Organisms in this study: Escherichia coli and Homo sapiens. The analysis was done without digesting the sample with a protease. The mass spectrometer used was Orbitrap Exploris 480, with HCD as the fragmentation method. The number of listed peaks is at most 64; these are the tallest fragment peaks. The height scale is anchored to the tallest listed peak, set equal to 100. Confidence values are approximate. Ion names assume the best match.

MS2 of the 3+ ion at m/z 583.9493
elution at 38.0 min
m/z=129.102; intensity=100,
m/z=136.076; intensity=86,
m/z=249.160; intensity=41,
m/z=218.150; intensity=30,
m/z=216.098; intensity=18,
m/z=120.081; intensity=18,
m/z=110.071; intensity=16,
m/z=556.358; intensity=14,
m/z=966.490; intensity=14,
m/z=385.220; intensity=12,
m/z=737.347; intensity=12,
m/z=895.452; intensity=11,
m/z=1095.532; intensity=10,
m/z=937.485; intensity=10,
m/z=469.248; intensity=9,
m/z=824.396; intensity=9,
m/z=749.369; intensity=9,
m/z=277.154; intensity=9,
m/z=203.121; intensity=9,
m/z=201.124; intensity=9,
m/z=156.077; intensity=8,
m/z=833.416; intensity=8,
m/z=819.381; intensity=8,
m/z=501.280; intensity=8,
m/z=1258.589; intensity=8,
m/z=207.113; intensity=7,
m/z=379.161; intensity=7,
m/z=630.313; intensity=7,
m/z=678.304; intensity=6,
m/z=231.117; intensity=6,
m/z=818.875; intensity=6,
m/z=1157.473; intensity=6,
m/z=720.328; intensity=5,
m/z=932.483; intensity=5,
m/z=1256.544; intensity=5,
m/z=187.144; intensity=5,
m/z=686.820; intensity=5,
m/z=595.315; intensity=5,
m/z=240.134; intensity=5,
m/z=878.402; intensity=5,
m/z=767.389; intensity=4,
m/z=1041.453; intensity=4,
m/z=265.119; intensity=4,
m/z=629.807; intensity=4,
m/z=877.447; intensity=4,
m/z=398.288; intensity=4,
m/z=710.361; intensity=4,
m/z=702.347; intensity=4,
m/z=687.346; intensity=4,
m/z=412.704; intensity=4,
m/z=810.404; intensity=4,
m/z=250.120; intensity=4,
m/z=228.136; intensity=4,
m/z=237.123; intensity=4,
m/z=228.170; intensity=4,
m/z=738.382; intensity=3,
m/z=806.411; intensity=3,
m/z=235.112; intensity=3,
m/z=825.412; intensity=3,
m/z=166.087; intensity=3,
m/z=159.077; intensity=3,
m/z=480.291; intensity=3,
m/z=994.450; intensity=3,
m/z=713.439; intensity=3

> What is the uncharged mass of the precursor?
Neutral mass: 1748.826 Da; formula: (m/z − 1.00728) × 3.

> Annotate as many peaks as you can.
- 218.15: y2 +KA
- 595.32: y5 +DYV
- 895.45: y8 +GKD
- 966.49: y9 +A
- 1095.53: y10 +E
- 1258.59: y11 +Y
- 629.81: y11²⁺
- 686.82: y12²⁺ +N
- 737.35: y13²⁺ +T
- 818.88: y14²⁺ +Y
- 277.15: b2 +IY
- 201.12: y2-NH3
- 877.45: y8-H2O
- 678.30: y12-NH3²⁺
- 249.16: a2
- 379.16: internal-YTN
- 136.08: imm. Y
- 819.38: y14²⁺ iso1

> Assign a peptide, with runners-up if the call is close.
IYTNYEAGKDDYVKA
Confidence in the match: very high
Next best: none

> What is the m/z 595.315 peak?
The ion y5 accounts for m/z 595.315: the last 5 residues (DYVKA), charge 1+.